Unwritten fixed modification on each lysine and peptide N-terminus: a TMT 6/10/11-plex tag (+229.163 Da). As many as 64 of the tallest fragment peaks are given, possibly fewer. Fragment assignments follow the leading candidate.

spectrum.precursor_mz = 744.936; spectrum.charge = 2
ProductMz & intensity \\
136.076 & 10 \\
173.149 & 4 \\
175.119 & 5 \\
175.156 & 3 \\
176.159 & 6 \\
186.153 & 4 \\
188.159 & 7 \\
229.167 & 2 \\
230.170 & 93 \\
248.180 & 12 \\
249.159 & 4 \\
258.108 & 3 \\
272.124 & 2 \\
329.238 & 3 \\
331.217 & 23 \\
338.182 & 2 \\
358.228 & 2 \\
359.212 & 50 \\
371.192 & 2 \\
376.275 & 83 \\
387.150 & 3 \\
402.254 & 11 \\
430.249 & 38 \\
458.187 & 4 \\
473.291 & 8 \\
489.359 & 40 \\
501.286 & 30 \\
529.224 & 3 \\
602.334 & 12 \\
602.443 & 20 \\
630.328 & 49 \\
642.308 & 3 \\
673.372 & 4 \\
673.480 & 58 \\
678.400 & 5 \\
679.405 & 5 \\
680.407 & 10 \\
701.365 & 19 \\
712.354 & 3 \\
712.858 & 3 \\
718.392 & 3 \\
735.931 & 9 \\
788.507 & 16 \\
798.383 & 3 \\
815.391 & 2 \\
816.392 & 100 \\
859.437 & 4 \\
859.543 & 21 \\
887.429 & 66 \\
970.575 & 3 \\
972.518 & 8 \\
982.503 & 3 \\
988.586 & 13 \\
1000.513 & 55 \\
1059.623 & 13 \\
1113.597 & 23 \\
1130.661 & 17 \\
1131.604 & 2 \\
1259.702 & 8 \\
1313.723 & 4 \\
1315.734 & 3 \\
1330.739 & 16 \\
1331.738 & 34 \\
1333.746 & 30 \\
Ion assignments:
376.275 → y1 +K
489.359 → y2 +I
602.443 → y3 +L
673.480 → y4 +A
788.507 → y5 +D
859.543 → y6 +A
988.586 → y7 +E
1059.623 → y8 +A
1130.661 → y9 +A
359.212 → b1 +E
430.249 → b2 +A
501.286 → b3 +A
630.328 → b4 +E
701.365 → b5 +A
816.392 → b6 +D
887.429 → b7 +A
1000.513 → b8 +L
1113.597 → b9 +I
970.575 → y7-H2O
798.383 → b6-H2O
982.503 → b8-H2O
331.217 → a1
402.254 → a2
473.291 → a3
602.334 → a4
673.372 → a5
859.437 → a7
972.518 → a8
735.931 → precursor-H2O++
258.108 → internal-ADA
272.124 → internal-AAE
371.192 → internal-ADAL
387.150 → internal-AEAD
230.170 → cleaved tag
Proposed peptide: EAAEADALIK - firm
Calculated monoisotopic mass: 1487.8601 Da | Explained intensity: 82% | Protein match: LD05247p (Dmel\CG8839, Q7K2E1) | Position in protein: 96-105 | Measured neutral mass: 1487.857 Da

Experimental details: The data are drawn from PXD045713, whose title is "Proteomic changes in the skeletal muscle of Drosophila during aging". The sample material stems from Drosophila melanogaster. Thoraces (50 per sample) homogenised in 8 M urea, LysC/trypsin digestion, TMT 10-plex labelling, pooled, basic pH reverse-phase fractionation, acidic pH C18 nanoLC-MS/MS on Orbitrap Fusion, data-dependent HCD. Sample conditions: run type: fraction series; strain: w1118; material: thorax (skeletal muscle), male; mixed conditions: age 1 week and 8 weeks; fraction: 2. Proteolytic enzyme: trypsin. Acquisition: HCD on Orbitrap Fusion.